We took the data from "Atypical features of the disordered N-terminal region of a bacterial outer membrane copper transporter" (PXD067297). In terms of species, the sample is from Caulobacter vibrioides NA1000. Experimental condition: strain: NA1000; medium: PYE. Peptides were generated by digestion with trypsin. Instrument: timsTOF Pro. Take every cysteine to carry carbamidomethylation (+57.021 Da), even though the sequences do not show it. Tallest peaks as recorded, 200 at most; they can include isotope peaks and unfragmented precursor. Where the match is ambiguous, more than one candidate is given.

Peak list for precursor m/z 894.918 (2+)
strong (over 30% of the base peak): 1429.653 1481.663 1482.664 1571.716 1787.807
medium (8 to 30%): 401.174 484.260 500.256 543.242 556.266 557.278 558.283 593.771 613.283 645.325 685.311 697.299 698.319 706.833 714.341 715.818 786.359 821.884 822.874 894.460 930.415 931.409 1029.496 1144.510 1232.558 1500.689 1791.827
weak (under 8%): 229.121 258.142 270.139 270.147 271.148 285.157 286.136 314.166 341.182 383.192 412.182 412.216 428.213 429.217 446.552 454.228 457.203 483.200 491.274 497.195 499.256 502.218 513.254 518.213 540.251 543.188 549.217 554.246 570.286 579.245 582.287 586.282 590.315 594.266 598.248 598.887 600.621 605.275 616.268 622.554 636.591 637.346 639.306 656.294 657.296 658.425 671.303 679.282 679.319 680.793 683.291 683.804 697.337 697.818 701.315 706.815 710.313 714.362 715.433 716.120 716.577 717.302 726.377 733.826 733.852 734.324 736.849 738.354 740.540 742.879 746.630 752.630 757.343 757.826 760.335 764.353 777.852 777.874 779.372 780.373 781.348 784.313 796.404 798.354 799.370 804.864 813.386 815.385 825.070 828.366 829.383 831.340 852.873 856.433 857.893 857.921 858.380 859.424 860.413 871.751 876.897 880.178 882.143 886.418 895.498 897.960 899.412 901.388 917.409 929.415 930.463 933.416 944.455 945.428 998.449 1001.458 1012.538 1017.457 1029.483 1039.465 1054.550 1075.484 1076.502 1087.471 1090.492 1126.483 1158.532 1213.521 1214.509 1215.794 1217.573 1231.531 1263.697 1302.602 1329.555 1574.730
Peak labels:
- y8, 645.325
- y9, 760.335
- y10, 859.424
- y12, 1075.484
- y17, 1574.730
- b3, 314.166
- b4, 428.213
- b5, 556.266
- b6, 613.283
- b7, 714.341
- b8, 815.385
- b9, 930.415
- b10, 1029.483
- b11, 1144.510
- b12, 1231.531
- b14, 1429.653
- b15, 1500.689
- b16, 1571.716
- y13-H2O, 1158.532
- b8-NH3, 798.354
- b11-H2O, 1126.483
- b12-H2O, 1213.521
- b12-NH3, 1214.509
- prec-NH3(2+), 886.418
- internal AAAA, 285.157
- internal PTAA, 341.182
- internal PTAAA, 412.216
- internal DVNQ, 457.203
Top hit: VDVNQGTTDVDSPTAAAAG
Reliability: 99%
Intensity explained: 21% | Bond coverage: 14 of 18 | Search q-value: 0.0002 | Protein's organism: Caulobacter vibrioides